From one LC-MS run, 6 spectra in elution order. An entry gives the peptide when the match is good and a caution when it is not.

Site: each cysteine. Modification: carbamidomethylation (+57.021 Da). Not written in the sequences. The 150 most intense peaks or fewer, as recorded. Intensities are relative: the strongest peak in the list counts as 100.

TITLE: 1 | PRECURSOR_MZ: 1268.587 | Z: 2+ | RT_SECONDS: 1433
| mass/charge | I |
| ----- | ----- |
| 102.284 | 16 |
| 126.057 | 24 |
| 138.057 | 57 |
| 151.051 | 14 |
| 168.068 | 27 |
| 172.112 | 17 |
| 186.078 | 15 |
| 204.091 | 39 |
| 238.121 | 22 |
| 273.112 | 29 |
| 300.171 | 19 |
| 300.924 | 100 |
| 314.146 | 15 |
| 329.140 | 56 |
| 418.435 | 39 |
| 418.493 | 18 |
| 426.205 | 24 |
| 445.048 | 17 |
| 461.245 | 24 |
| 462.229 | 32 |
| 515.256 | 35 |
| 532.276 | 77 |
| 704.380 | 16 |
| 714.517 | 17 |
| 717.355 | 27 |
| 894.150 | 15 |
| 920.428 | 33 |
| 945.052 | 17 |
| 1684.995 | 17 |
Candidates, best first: not identified

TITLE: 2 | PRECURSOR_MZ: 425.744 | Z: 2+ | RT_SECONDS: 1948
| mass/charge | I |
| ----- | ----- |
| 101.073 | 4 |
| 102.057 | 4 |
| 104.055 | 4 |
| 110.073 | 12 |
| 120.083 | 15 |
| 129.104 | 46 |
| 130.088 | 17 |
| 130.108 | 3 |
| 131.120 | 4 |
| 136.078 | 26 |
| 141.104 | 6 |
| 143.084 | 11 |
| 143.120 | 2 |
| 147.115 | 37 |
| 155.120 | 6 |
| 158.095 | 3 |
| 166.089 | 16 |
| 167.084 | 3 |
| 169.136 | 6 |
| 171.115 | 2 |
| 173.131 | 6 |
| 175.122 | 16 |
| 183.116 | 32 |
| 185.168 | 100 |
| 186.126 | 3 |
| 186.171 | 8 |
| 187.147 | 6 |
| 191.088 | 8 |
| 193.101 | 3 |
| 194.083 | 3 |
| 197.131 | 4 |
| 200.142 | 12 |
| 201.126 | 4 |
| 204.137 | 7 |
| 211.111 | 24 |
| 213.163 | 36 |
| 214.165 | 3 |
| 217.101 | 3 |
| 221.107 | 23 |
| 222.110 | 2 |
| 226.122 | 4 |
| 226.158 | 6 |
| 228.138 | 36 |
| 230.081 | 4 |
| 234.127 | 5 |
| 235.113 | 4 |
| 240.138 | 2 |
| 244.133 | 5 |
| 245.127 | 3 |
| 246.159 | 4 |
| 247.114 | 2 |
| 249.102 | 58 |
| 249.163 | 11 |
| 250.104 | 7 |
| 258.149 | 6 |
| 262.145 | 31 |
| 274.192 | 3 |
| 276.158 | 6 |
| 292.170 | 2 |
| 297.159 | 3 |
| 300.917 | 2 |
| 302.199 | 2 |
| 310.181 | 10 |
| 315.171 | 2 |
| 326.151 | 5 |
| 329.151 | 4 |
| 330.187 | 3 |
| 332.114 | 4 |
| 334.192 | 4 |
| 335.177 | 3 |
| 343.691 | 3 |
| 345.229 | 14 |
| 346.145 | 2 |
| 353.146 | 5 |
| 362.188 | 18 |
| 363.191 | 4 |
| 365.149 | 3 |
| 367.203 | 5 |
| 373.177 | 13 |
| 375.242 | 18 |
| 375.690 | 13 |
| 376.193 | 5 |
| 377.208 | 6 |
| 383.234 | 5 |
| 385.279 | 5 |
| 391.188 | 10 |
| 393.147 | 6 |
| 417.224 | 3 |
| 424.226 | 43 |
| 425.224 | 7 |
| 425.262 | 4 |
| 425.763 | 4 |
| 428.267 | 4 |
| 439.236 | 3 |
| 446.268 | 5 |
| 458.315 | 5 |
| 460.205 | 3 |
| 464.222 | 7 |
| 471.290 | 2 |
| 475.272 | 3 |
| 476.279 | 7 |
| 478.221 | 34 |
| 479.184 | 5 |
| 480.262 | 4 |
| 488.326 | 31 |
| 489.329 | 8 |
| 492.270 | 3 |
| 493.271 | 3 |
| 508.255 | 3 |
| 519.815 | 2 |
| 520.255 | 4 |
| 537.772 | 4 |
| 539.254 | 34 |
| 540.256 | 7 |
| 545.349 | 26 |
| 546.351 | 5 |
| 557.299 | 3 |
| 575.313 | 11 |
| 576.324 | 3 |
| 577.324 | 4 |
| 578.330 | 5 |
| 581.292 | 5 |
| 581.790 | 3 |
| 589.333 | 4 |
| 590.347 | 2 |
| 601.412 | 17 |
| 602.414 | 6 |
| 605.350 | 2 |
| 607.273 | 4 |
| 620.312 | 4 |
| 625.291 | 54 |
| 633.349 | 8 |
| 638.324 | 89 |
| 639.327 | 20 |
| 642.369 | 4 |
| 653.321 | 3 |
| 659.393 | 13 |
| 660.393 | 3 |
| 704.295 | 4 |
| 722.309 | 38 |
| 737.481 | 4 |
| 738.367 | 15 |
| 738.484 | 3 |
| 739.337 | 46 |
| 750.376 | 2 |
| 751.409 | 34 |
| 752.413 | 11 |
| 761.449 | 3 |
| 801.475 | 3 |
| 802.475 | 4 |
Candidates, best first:
* VLVDGGYK | probable, 90%
Explained peaks: 147.115 is y1+ | 310.181 is y2+ | 367.203 is y3+ | 539.254 is y5+ | 638.324 is y6+ | 751.409 is y7+ | 213.163 is b2+ | 129.104 is y1-H2O+ | 130.088 is y1-NH3+ | 292.170 is y2-H2O+ | 620.312 is y6-H2O+ | 185.168 is a2+ | 230.081 is int(DGG) | 329.151 is int(VDGG) | 393.147 is int(DGGY) | 136.078 is immonium Y | 130.108 is y1-H2O+ isotope | 186.171 is a2+ isotope | 214.165 is b2+ isotope | 540.256 is y5+ isotope | 639.327 is y6+ isotope | 752.413 is y7+ isotope

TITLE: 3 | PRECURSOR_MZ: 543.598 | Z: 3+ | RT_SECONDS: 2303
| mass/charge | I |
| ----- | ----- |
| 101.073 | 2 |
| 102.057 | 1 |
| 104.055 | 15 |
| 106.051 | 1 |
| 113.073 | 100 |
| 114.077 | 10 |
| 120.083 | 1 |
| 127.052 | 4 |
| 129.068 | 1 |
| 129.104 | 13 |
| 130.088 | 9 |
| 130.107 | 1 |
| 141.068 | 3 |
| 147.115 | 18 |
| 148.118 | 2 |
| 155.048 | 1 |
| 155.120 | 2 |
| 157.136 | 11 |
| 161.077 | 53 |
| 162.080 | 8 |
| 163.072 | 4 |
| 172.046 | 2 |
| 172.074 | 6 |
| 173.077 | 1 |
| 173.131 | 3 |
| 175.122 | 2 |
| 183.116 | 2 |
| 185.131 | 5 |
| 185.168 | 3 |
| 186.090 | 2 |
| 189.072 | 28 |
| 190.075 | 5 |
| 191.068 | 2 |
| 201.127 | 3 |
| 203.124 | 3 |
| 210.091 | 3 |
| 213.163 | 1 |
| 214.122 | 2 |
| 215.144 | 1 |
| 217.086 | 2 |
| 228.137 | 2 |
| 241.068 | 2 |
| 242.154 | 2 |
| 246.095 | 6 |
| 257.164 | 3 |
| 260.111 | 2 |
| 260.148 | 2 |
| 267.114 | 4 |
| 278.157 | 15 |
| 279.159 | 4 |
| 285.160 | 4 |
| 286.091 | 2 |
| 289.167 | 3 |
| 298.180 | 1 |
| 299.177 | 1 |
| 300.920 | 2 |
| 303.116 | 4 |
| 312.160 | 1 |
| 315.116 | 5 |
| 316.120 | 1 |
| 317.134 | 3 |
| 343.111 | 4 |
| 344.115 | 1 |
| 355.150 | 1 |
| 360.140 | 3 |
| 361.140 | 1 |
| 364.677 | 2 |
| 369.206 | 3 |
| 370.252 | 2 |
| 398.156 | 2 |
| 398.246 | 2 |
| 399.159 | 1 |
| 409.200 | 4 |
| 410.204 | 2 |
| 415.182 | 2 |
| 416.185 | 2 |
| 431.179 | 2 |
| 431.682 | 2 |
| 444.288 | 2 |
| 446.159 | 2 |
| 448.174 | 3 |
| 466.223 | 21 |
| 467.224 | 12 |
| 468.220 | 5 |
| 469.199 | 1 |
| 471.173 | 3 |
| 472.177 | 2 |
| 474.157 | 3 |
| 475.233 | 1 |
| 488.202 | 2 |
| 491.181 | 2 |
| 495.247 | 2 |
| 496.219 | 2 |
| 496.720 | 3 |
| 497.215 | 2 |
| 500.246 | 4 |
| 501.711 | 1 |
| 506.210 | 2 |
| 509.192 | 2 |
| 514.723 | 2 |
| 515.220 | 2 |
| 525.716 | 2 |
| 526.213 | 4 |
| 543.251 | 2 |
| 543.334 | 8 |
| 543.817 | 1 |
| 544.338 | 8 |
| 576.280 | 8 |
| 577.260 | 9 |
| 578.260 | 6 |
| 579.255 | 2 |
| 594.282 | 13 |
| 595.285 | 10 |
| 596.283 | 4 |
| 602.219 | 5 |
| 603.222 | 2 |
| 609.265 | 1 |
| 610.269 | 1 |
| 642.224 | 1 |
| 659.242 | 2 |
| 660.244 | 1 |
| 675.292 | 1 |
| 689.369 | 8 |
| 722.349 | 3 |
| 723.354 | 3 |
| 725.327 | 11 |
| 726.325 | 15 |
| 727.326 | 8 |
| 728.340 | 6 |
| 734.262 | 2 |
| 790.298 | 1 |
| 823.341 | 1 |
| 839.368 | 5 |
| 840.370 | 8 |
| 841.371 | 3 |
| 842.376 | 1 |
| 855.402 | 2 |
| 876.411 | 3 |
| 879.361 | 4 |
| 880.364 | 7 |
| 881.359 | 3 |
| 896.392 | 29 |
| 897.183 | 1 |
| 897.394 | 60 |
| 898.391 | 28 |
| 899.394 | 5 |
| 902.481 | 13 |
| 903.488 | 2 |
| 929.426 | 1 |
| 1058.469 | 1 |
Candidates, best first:
* LSELQESNPMMGHR | possible, 40%
* other | possible, 60%
Explained peaks: 175.122 is y1+ | 369.206 is y3+ | 500.246 is y4+ | 728.340 is y6+ | 364.677 is y6++ | 929.426 is y8+ | 1058.469 is y9+ | 201.127 is b2+ | 183.116 is b2-H2O+ | 312.160 is b3-H2O+ | 173.131 is a2+ | 101.073 is immonium Q | 102.057 is immonium E | 104.055 is immonium M
Apparently also in the isolation window: GMGNMQGMMK (2+), giving 147.115 is y1+ | 189.072 is b2+ | 246.095 is b3+ | 278.157 is y2+ | 360.140 is b4+ | 409.200 is y3+ | 466.223 is y4+ | 491.181 is b5+ | 594.282 is y5+ | 725.327 is y6+ | 839.368 is y7+ | 896.392 is y8+

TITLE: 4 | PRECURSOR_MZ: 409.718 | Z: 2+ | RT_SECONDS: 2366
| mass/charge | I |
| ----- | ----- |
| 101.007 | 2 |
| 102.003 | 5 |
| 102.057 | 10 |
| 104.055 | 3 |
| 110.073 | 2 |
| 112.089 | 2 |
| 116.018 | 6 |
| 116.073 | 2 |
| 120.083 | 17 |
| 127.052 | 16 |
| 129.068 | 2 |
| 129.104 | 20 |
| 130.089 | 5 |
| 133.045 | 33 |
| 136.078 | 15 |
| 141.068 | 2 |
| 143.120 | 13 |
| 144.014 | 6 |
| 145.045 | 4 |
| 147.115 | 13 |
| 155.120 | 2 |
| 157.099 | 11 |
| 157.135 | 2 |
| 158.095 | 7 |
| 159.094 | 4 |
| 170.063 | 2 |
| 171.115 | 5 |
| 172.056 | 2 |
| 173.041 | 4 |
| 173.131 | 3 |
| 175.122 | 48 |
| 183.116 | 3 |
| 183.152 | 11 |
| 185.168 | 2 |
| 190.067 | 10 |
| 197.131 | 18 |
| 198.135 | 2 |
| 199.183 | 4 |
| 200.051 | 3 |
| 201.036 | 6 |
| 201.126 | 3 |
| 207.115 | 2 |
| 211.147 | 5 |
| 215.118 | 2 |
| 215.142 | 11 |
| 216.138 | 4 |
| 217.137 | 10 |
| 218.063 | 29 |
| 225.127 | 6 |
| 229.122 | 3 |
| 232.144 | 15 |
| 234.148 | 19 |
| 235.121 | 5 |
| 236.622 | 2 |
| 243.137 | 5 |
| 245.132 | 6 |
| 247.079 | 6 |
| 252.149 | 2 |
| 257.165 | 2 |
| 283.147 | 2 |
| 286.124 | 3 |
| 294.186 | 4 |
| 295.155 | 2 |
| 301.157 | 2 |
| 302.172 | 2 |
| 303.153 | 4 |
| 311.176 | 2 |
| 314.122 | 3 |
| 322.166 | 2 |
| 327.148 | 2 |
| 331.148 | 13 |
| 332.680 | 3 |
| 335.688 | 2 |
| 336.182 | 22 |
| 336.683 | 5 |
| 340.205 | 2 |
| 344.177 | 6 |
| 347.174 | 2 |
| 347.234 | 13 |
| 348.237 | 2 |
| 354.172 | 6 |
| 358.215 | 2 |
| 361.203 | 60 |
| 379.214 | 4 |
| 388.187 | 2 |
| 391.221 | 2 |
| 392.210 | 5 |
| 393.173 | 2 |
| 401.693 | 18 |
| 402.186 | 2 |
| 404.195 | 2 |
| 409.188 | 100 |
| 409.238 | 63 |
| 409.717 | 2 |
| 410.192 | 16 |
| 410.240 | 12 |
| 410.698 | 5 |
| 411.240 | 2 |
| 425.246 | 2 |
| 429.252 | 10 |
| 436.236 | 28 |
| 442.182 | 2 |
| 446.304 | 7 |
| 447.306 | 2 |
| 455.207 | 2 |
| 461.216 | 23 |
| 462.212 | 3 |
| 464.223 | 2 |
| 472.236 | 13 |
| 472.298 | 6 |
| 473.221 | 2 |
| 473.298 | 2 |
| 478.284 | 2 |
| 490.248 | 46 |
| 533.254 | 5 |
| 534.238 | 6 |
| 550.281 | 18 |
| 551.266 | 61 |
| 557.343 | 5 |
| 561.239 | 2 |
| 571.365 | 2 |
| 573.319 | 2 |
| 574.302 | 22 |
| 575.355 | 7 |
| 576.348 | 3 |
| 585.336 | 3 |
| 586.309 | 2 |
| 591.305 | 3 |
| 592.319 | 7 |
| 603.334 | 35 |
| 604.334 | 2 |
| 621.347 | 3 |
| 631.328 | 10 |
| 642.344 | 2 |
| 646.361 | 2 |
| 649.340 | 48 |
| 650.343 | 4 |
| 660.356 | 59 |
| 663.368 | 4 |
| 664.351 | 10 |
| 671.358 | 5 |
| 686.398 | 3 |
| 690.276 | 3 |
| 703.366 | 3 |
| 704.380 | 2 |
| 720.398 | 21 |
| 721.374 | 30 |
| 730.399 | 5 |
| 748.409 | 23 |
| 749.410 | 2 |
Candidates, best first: no confident match

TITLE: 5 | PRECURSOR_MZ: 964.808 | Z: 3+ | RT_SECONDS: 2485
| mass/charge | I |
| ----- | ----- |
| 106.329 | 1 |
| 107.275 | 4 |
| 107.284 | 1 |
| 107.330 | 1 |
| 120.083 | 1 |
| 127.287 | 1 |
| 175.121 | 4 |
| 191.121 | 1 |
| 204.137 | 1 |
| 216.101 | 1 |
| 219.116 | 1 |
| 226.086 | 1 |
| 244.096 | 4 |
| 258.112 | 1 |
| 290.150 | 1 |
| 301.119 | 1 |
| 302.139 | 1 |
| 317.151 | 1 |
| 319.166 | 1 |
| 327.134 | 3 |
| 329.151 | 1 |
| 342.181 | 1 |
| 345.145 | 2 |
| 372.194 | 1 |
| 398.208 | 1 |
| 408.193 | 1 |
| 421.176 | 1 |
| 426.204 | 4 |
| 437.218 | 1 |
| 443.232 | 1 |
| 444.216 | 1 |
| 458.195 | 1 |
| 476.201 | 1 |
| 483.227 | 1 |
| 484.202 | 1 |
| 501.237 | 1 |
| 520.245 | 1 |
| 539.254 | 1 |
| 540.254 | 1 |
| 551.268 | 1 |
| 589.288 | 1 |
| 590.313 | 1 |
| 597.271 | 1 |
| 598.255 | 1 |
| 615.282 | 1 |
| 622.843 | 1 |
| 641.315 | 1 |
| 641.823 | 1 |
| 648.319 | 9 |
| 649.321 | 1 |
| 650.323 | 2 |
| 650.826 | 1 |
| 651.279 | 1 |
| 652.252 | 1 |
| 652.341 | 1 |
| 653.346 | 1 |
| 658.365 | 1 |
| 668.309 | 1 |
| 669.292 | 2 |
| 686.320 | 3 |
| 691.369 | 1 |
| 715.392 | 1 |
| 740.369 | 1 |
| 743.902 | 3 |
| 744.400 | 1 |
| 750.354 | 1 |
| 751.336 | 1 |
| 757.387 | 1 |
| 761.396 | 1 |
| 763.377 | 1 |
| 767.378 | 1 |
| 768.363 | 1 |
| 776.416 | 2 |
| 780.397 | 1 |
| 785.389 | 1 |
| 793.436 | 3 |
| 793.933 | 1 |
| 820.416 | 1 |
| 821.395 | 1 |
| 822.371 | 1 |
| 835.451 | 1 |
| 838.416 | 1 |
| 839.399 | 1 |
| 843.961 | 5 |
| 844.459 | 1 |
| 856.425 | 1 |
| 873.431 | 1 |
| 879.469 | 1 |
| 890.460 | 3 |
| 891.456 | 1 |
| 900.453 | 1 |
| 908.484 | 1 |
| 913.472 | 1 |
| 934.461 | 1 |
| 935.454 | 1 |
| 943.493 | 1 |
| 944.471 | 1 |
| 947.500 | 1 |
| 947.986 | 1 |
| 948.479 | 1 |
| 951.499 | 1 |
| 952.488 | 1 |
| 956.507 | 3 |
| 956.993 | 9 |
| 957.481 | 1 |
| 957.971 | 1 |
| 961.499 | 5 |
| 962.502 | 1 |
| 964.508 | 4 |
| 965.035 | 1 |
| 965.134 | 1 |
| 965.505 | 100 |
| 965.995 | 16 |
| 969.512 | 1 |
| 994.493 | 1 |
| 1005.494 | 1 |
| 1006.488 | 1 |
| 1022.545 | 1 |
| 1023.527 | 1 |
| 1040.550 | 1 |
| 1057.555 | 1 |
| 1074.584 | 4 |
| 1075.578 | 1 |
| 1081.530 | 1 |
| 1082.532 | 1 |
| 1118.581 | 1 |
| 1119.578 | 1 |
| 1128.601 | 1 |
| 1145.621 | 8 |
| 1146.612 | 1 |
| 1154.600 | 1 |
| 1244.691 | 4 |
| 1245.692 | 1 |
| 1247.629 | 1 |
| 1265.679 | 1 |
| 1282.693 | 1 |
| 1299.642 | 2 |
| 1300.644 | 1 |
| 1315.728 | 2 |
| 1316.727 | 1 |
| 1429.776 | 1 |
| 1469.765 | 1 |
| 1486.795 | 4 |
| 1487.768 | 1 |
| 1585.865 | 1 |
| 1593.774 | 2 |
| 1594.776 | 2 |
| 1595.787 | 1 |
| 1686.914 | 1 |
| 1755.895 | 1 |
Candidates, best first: unknown

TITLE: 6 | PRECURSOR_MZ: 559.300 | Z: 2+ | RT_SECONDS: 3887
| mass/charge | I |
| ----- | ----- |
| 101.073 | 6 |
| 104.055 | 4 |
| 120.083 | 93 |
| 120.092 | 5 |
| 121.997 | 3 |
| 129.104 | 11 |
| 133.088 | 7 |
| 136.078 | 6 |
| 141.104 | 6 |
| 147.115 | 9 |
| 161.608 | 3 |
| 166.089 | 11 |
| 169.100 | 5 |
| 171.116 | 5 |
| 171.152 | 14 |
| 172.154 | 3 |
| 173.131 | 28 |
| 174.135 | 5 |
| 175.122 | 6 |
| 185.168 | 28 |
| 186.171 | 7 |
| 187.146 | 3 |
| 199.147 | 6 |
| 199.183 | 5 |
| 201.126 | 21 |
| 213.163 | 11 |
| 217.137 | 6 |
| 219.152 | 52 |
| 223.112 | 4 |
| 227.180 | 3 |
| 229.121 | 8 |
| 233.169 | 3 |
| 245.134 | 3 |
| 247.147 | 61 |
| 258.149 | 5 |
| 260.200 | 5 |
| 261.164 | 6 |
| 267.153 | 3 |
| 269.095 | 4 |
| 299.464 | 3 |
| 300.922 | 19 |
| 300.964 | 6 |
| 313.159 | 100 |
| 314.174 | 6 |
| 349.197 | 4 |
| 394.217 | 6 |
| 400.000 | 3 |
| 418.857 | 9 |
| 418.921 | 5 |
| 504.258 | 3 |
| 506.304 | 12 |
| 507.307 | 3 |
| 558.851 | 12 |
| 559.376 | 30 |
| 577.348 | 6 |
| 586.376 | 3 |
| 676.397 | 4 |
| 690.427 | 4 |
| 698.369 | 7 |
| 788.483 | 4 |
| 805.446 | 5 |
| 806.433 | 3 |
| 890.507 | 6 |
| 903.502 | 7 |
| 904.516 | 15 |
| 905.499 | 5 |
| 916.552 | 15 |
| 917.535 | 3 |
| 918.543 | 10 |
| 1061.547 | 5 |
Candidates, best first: no reliable match

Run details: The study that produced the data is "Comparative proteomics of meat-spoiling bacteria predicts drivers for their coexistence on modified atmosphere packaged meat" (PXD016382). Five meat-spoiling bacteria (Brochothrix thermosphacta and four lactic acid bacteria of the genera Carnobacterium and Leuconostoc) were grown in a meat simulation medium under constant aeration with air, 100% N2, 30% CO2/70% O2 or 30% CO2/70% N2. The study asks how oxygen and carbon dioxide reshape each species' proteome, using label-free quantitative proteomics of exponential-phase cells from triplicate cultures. Cells lysed in 8 M urea by bead beating, reduced (DTT), alkylated (chloroacetamide), trypsin digested, desalted; nanoLC C18 50 min gradient on Q Exactive HF-X, DDA, HCD, positive mode, label-free quantification. Recorded for this sample: material: bacterial cells; medium: meat simulation medium; time: exponential growth phase. Digestion of the proteins employed trypsin. MS/MS on Q Exactive HF-X, fragmentation by HCD.